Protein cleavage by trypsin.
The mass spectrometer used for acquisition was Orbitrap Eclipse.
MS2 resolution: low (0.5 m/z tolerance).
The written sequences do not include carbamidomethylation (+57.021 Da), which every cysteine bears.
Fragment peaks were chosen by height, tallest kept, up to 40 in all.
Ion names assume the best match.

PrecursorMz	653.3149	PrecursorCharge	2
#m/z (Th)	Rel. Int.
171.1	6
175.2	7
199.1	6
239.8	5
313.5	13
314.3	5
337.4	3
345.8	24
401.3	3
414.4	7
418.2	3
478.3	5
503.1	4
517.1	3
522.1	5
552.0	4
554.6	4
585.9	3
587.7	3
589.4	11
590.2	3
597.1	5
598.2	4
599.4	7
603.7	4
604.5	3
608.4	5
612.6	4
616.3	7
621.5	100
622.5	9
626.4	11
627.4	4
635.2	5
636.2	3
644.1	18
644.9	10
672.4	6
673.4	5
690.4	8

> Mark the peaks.
175.2: y1, 478.3: y3, 690.4: y5, 345.8: y5 2+, 199.1: b2, 414.4: b4, 616.3: b6, 672.4: y5-H2O, 171.1: a2, 644.1: precursor-H2O 2+

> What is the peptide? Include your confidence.
VVNTSDPDM(ox)RR (99%)